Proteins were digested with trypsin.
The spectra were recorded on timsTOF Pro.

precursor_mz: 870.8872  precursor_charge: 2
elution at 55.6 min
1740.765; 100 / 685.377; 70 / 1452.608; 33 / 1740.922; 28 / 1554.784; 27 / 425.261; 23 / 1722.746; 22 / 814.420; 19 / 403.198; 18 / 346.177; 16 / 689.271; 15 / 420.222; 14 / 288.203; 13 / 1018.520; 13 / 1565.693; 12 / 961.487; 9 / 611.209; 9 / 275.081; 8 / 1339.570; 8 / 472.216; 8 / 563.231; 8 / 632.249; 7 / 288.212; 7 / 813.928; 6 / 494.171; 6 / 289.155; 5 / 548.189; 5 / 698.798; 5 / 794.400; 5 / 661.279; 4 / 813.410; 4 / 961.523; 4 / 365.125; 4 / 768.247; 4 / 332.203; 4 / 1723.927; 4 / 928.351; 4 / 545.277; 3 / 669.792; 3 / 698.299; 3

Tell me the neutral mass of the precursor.
Taking the proton mass 1.00728 off the m/z and then multiplying by 2 gives 1739.760 Da.

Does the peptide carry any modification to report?
Yes, as follows: formylation on the N-terminus, carbamidomethylation on C5 and carbamidomethylation on C6.

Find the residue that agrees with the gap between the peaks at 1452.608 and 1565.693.
The distance between the peaks is 113.085, which fits the residue mass of leucine or isoleucine (L/I), 113.084.

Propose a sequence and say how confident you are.
[Formyl]-FIGGC[Carbamidomethyl]C[Carbamidomethyl]GFEPYHIR (0.90)

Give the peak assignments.
int. GGC[Carbamidomethyl] 275.081, y2 288.203, b2 289.155, b3 346.177, int. C[Carbamidomethyl]GF 365.125, b4 403.198, y3 425.261, int. C[Carbamidomethyl]GFE 494.171, b5 563.231, y10-NH3^2 661.279, y10^2 669.792, y5 685.377, y11^2 698.299, y11^2 13C 698.798, y6 814.420, y7 961.487, y12 1452.608, y13 1565.693, parent 1740.765

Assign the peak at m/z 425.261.
mz=425.261; ion=y3; description=the last 3 residues (HIR), charge 1+

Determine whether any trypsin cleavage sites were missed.
No.